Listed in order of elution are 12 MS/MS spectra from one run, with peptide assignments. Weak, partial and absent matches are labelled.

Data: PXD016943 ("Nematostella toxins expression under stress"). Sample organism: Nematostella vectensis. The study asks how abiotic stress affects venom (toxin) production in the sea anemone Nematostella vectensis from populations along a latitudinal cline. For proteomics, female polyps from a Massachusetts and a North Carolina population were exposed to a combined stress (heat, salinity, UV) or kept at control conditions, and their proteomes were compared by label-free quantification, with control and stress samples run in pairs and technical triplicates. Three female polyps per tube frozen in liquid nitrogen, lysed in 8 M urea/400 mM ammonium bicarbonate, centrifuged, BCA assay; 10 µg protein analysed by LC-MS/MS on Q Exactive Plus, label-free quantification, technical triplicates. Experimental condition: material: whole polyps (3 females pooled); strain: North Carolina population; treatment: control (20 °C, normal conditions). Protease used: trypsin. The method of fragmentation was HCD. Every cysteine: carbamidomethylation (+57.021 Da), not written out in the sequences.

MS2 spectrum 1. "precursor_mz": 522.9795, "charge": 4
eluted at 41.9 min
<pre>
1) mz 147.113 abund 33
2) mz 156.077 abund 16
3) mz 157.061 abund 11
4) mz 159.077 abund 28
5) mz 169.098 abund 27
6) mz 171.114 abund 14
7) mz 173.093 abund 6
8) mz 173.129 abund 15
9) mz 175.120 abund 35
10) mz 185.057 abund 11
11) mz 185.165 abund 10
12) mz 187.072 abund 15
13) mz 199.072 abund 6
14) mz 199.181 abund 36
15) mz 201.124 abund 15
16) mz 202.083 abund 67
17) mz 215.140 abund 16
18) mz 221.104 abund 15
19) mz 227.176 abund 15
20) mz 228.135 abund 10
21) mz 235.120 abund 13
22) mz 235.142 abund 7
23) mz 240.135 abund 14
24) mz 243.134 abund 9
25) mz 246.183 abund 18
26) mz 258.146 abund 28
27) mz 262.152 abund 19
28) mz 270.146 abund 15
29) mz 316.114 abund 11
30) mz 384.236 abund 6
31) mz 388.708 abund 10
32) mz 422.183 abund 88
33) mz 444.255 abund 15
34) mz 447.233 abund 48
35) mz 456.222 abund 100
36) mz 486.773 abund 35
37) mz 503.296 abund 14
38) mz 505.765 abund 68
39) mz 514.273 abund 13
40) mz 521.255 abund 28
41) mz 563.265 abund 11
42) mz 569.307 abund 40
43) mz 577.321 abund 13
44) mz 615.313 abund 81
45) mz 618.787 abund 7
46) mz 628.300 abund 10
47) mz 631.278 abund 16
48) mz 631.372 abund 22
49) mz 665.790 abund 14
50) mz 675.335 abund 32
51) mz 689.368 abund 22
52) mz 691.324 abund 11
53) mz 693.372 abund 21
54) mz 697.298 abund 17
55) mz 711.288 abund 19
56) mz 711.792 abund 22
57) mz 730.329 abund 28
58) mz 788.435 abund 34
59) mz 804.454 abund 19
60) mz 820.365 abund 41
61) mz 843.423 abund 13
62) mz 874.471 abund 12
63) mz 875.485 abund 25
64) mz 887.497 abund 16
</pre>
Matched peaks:
173.129: a2
175.120: y1
201.124: b2
262.152: y2
422.183: y3
521.255: y4
631.278: b11^2+
711.288: b12^2+
711.792: b12^2+ isotope
Sequence: VTRDEGTYHSDCFVCSR (prob. 0.80)
Precursor neutral mass: 2087.889 Da

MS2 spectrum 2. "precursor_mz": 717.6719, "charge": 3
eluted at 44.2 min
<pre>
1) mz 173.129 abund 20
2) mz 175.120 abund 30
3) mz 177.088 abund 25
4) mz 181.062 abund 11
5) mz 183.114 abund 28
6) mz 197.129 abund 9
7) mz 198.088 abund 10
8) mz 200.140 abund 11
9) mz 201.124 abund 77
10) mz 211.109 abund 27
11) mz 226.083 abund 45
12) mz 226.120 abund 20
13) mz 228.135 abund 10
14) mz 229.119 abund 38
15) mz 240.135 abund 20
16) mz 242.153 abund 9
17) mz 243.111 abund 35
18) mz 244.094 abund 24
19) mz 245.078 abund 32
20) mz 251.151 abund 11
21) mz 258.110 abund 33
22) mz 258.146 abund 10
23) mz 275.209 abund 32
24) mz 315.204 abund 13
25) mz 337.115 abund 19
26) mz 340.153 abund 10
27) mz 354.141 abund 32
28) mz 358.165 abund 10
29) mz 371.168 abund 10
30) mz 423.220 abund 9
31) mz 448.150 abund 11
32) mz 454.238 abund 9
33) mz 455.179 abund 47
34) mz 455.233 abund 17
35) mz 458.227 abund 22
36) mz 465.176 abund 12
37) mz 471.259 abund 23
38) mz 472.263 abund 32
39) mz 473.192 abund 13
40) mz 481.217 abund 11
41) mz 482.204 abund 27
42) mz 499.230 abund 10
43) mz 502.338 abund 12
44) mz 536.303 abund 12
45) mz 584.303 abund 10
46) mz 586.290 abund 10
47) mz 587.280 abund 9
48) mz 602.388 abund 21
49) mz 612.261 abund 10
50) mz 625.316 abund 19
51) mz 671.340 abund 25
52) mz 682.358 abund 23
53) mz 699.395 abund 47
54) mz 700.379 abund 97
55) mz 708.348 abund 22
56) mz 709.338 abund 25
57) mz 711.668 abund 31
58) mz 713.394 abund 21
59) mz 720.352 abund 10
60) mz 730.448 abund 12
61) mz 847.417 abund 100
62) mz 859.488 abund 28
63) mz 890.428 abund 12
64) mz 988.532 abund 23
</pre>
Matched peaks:
226.083: b2-NH3
243.111: b2
275.209: y2
340.153: int. ELD-H2O
354.141: b3-NH3
358.165: int. ELD
371.168: b3
471.259: int. DQVK
481.217: b4-H2O
482.204: b4-NH3
499.230: b4
502.338: y4
612.261: b5-H2O
711.668: p-NH3^3+
730.448: y6
859.488: y7
890.428: y14^2+
988.532: y8
Sequence: QNQQMQEM(+15.99)QEELDQVKK selected as M+1 (prob. 0.90) or QNQQM(+15.99)QEMQEELDQVKK selected as M+1 (prob. 0.10)
The doubt is over which residue is modified.
Modified residues: oxidation on M8
From protein: Myosin motor domain-containing protein (NEMVEDRAFT_v1g60683, A7RUF8)
Precursor neutral mass: 2149.994 Da (M+1 peak)
Residues the ladder does not order: Q1-N2, M5-Q9, L12-D13, Q14-V15

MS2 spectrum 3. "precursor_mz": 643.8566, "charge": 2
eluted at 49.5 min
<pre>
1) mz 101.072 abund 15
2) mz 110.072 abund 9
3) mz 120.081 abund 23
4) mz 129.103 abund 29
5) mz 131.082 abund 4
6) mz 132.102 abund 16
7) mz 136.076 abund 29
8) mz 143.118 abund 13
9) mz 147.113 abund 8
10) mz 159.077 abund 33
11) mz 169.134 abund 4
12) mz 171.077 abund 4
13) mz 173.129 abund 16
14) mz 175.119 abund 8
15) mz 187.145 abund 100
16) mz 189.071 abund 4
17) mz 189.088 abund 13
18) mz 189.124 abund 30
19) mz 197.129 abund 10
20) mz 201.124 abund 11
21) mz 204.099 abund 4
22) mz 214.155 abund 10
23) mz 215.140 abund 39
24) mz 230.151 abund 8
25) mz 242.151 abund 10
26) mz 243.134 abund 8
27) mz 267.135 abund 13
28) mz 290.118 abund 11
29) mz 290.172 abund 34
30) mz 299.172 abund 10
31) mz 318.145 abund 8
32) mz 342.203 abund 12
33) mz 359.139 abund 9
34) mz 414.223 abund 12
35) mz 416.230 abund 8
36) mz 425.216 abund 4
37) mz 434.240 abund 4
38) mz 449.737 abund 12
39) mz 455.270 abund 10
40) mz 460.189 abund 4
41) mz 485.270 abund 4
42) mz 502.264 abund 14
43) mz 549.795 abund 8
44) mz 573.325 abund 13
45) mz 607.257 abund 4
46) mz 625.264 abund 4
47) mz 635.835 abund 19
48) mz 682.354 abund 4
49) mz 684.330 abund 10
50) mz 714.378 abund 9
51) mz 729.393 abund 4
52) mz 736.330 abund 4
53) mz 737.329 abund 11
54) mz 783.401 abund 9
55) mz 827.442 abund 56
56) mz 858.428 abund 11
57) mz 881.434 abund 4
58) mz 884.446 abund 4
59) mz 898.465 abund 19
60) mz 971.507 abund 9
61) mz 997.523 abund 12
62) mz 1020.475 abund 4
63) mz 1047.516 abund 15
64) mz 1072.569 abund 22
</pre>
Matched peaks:
132.102: y1
187.145: a2
189.124: y2
197.129: b2-H2O
215.140: b2
290.172: y3
425.216: int. PNNV
449.737: b8^2+
485.270: y5-H2O
549.795: b10^2+
573.325: b5
714.378: y7
881.434: b8-NH3
898.465: b8
1072.569: y10
Sequence: TLTKEPNNVTGL (prob. 0.99)
Modified residues: none
From protein: Large ribosomal subunit protein eL28 (NEMVEDRAFT_v1g236761, A7RYT2)
Precursor neutral mass: 1285.699 Da
Residues the ladder does not order: T1-L2, T3-E5, P6-N8

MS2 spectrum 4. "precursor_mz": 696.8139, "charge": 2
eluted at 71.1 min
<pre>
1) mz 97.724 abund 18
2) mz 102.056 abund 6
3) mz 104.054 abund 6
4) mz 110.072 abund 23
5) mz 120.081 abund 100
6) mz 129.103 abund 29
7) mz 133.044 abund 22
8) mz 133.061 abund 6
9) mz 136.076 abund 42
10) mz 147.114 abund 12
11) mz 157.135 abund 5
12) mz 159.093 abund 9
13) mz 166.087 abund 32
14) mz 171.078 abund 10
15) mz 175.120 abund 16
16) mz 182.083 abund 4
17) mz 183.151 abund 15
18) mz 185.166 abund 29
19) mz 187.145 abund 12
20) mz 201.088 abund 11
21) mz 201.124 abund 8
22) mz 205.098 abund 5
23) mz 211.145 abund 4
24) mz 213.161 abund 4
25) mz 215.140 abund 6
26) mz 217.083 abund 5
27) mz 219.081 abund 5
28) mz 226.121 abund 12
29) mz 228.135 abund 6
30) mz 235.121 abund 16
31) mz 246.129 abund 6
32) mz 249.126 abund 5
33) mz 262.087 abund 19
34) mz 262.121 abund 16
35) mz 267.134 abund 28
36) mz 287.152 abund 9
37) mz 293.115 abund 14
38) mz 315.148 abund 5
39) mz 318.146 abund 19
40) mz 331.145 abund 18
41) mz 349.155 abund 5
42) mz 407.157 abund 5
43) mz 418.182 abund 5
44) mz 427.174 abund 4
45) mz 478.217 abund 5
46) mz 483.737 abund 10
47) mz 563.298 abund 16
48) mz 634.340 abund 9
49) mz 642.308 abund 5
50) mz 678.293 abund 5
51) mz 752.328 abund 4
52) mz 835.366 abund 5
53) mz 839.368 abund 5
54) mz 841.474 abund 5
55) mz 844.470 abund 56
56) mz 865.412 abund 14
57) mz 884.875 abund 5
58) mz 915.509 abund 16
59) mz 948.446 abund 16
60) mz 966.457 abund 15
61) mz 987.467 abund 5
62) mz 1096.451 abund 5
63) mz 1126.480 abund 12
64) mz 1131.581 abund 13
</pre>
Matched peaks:
102.056: imm E
110.072: imm H
120.081: imm F
133.044: imm C(cam)
166.087: y1
183.151: a2
211.145: b2
249.126: y2-H2O
267.134: y2
483.737: b9^2+
865.412: b8
948.446: b9-H2O
966.457: b9
1126.480: b10
Sequence: LPEDHSSVTCTF (prob. 0.75)
Precursor neutral mass: 1391.613 Da

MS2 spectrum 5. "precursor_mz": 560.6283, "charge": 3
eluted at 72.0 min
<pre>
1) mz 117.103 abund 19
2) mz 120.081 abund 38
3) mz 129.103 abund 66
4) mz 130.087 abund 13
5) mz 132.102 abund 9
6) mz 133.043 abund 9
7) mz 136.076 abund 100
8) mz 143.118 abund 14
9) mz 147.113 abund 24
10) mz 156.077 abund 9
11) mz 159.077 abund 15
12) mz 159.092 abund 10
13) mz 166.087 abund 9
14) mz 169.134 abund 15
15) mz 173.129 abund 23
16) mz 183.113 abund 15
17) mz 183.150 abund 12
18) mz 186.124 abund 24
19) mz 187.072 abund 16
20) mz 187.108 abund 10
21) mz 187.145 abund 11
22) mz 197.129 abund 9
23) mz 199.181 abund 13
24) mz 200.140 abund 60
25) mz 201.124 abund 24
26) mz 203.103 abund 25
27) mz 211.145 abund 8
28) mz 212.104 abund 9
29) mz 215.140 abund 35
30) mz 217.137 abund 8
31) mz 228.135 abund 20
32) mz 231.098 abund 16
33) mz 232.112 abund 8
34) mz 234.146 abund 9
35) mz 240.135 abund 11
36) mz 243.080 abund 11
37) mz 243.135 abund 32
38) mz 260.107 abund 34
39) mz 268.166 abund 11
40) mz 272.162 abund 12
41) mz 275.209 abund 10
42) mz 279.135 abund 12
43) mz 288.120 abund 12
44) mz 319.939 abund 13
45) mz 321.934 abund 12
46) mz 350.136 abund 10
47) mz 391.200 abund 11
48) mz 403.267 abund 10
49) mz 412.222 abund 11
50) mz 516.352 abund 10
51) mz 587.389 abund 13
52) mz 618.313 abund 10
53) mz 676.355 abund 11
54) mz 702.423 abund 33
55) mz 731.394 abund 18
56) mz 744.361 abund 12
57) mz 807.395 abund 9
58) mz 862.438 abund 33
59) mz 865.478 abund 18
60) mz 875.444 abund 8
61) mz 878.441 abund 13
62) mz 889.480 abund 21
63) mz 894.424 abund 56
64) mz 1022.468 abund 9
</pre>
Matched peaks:
129.103: y1-H2O
130.087: y1-NH3
136.076: imm Y
147.113: y1
212.104: b2-NH3
272.162: int. GIT
275.209: y2
288.120: int. TDA
350.136: int. DAY
403.267: y3
516.352: y4
587.389: y5
702.423: y6
744.361: b7
865.478: y7
Sequence: (+43.01)-GKEGITDAYDAIQKK (prob. 0.70)
Precursor neutral mass: 1678.863 Da

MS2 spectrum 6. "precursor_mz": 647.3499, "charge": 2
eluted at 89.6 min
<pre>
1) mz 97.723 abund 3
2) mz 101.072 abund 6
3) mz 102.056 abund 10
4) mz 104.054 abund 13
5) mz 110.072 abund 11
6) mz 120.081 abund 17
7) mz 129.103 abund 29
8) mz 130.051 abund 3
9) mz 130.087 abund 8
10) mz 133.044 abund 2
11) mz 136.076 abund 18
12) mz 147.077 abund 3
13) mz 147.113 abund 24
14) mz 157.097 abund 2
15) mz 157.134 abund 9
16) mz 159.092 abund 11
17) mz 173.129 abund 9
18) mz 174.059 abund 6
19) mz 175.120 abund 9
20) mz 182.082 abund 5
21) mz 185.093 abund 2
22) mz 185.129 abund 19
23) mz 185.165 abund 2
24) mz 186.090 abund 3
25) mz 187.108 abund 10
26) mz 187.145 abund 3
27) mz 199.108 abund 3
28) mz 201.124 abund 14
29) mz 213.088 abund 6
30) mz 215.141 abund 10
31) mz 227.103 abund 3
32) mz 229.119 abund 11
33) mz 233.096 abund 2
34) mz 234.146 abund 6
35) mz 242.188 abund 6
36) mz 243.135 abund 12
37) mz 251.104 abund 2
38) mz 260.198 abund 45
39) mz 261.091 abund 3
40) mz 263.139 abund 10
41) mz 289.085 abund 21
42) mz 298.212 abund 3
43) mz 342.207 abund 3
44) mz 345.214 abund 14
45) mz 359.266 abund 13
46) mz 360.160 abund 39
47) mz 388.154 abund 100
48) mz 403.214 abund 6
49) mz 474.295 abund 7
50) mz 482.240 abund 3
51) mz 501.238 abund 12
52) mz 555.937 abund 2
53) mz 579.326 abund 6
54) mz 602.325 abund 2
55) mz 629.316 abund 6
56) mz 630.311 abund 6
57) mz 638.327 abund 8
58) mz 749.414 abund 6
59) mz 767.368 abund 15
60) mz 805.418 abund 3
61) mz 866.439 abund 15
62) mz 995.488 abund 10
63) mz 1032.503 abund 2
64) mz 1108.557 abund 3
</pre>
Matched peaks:
102.056: imm E
136.076: imm Y
157.134: a2
175.120: y1
185.129: b2
298.212: b3
482.240: y4
638.327: y6
767.368: y7
866.439: y8
995.488: y9
1108.557: y10
Sequence: LALEVEGVYGSR selected as M+1 (prob. 0.99)
Modified residues: none
From protein: Galactokinase (NEMVEDRAFT_v1g124869, A7SNG6)
Precursor neutral mass: 1292.685 Da (M+1 peak)
Residues the ladder does not order: L1-A2, G7-V8, Y9-S11

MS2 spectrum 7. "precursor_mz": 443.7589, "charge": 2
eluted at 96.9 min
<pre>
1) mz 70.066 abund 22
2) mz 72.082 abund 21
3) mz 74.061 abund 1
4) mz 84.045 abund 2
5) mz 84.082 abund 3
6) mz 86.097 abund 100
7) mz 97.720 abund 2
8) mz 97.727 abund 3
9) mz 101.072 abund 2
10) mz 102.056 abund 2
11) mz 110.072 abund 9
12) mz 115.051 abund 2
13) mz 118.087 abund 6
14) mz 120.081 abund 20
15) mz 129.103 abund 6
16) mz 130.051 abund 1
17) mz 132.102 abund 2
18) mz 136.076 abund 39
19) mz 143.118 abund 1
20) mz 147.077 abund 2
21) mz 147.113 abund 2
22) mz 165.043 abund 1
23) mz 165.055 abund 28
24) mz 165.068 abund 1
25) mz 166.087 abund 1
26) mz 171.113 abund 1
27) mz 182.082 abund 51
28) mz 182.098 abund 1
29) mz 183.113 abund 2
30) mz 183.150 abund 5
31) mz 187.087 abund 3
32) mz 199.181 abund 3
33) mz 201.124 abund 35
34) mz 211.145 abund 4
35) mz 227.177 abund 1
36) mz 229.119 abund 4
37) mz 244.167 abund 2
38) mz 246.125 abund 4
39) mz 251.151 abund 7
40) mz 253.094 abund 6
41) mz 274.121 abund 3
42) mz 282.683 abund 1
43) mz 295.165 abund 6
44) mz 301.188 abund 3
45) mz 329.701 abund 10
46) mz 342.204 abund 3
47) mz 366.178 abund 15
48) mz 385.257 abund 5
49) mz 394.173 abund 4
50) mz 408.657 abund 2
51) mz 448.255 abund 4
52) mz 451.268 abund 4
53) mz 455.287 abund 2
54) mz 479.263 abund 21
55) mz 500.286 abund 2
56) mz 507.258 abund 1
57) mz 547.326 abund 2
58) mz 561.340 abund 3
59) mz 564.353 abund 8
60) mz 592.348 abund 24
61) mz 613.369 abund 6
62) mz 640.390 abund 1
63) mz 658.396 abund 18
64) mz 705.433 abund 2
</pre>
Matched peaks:
70.066: imm P
84.082: imm K-NH3
86.097: imm L/I
120.081: imm F
129.103: y1-H2O
147.113: y1
201.124: a2
229.119: b2
244.167: y2
301.188: y3
329.701: y6^2+
448.255: y4
561.340: y5
658.396: y6
Sequence: DLPLFGPK (prob. 0.90)
Modified residues: none
From protein: Calponin-homology (CH) domain-containing protein (NEMVEDRAFT_v1g200103, A7RPE4)
Precursor neutral mass: 885.503 Da
Residues the ladder does not order: D1-L2

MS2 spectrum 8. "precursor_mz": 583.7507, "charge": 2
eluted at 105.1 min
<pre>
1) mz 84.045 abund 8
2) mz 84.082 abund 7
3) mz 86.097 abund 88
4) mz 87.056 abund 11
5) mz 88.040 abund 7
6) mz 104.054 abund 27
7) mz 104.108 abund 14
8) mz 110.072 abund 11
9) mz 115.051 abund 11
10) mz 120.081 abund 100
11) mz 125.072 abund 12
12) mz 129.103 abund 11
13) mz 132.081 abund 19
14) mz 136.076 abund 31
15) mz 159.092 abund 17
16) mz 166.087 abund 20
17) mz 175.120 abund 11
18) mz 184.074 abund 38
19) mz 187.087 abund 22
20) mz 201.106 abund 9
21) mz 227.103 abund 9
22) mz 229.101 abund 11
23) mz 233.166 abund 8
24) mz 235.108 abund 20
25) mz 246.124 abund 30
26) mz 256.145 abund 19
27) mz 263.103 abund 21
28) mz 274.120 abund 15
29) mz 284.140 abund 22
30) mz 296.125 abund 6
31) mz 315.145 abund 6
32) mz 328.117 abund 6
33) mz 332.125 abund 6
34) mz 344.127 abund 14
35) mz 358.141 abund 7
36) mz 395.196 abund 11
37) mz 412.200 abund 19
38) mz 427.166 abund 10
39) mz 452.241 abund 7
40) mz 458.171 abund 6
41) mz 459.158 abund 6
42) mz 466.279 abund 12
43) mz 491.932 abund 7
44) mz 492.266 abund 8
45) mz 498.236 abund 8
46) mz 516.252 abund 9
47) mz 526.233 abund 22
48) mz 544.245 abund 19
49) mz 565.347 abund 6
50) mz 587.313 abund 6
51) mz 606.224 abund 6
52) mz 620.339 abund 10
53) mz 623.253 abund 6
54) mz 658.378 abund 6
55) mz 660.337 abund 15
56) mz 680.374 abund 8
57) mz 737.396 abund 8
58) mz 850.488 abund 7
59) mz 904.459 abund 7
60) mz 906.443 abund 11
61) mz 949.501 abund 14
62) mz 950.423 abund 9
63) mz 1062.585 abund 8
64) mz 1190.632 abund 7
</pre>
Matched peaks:
84.045: imm E-H2O
87.056: imm N
88.040: imm D
104.054: imm M
120.081: imm F
166.087: y1
201.106: a2
229.101: b2
263.103: y2-NH3
344.127: int. PMD
358.141: b3
427.166: b4-H2O
458.171: int. PMDN
516.252: a5
526.233: b5-H2O
544.245: b5
606.224: y5-NH3
623.253: y5
Sequence: MPESVPMDNF (prob. 0.65)
Precursor neutral mass: 1165.487 Da

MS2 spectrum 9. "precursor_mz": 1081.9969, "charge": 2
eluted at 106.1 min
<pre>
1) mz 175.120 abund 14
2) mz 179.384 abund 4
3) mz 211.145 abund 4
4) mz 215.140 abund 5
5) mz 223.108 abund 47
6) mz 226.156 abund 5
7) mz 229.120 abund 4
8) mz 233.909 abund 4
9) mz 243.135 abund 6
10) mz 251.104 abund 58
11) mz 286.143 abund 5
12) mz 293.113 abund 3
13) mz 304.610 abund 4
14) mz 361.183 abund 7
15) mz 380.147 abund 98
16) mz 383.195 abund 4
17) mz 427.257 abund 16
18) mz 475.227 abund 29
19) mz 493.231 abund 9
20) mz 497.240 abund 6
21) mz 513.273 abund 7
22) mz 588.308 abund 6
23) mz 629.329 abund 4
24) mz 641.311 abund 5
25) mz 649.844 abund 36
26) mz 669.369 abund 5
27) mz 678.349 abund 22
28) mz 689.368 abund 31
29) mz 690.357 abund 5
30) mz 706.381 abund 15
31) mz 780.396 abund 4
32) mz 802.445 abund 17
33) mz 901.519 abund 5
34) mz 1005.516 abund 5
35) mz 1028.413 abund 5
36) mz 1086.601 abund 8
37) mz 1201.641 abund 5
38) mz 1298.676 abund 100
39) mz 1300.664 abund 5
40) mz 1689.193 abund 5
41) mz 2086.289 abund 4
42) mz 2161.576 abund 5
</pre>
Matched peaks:
175.120: y1
361.183: y3
380.147: b3
475.227: y4
497.240: y9^2+
690.357: y6
Sequence: SEYSMEIRATDSTKSNDAR selected as M+2 (prob. 0.50)
Precursor neutral mass: 2161.979 Da (M+2 peak)

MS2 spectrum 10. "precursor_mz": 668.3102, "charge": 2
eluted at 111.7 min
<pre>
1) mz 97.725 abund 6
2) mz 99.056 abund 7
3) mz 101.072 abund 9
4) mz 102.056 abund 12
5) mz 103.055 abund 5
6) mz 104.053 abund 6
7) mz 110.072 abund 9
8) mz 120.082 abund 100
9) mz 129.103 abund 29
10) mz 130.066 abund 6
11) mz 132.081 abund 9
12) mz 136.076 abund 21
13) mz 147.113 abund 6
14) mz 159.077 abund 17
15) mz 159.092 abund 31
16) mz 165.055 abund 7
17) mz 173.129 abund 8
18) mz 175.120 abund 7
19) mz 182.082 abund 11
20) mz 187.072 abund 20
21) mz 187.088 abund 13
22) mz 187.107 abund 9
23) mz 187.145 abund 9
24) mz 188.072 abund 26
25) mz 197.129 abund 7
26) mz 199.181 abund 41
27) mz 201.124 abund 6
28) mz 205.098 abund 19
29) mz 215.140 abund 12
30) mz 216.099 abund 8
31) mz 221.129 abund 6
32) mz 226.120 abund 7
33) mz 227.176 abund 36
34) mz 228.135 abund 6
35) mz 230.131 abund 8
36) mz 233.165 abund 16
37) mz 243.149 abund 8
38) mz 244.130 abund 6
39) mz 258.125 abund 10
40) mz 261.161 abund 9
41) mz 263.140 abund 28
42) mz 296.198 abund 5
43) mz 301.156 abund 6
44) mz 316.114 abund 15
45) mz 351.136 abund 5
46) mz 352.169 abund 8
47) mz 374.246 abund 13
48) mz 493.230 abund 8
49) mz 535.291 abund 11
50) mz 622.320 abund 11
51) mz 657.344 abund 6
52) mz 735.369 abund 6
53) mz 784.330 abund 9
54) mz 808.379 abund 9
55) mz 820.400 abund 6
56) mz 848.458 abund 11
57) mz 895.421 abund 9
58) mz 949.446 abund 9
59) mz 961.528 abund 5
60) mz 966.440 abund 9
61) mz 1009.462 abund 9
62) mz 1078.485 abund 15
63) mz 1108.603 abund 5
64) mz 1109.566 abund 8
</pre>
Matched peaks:
102.056: imm E
104.053: imm M
110.072: imm H
120.082: imm F
159.092: imm W
187.088: y1-H2O
205.098: y1
352.169: y2
784.330: b7
895.421: y7
966.440: b9-H2O
Sequence: AHTMVEDVTFW (prob. 0.70)
Precursor neutral mass: 1334.606 Da

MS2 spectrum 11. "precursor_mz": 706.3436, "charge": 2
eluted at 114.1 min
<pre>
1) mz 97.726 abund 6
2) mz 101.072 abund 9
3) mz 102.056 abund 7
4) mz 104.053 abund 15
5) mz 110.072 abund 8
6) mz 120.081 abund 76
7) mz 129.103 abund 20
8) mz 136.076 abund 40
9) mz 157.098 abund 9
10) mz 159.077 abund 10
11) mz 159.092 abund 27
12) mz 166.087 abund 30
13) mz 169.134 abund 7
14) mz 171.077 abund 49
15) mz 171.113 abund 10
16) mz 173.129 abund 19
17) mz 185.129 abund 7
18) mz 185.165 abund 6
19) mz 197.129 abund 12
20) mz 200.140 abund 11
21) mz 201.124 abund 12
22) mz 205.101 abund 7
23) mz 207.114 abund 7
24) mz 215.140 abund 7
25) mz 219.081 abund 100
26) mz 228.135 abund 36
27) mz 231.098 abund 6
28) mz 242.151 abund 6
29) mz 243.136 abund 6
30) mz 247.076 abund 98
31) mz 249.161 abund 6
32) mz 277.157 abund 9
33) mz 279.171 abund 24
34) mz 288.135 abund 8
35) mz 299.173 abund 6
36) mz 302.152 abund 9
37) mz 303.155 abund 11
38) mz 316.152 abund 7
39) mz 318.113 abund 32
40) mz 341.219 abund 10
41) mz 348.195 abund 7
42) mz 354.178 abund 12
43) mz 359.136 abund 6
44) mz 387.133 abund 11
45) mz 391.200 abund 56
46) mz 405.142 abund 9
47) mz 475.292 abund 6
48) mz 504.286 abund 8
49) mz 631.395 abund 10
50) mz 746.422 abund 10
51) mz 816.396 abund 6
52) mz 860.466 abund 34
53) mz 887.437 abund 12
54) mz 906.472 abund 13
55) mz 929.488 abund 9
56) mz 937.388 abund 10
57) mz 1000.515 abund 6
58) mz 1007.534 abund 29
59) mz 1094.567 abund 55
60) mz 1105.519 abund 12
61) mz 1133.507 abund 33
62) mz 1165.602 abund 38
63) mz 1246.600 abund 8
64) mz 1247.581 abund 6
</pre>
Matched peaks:
104.053: imm M
120.081: imm F
159.077: int. AS
166.087: y1
169.134: int. PV-CO
197.129: int. PV
219.081: a2
247.076: b2
279.171: y2
318.113: b3
387.133: b4-H2O
405.142: b4
475.292: y4
631.395: y5
746.422: y6
860.466: y7
937.388: b8
1007.534: y8
1094.567: y9
1105.519: a10
1133.507: b10
1165.602: y10
1246.600: b11
Sequence: DMASFNDRPVIF (prob. 0.99)
Modified residues: none
Precursor neutral mass: 1410.673 Da
Residues the ladder does not order: D1-M2, P9-V10

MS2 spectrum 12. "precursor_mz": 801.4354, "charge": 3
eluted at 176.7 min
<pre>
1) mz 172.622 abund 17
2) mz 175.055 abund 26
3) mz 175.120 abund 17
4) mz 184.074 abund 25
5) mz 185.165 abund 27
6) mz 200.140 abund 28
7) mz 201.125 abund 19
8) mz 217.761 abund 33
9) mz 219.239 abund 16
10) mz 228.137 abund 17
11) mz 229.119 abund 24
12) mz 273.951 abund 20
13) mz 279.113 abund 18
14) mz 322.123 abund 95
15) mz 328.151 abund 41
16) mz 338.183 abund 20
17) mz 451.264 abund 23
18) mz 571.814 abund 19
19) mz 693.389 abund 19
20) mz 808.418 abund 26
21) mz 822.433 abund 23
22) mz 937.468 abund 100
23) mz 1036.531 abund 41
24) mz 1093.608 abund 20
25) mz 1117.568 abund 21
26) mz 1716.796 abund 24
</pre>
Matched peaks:
175.120: y1
200.140: b2
338.183: y2
451.264: y3
693.389: y5
808.418: y6
937.468: y7
1036.531: y8
Sequence: KAPPLEM(+15.99)LLDQLVEDLELYR selected as M+1 (prob. 0.75) or KAP(+15.99)PLEMLLDQLVEDLELYR selected as M+1 (prob. 0.05) or KAPP(+15.99)LEMLLDQLVEDLELYR selected as M+1 (prob. 0.05)
The doubt is over which residue is modified.
From protein: Tropomyosin (NEMVEDRAFT_v1g210012, A7SC63)
Precursor neutral mass: 2401.284 Da (M+1 peak)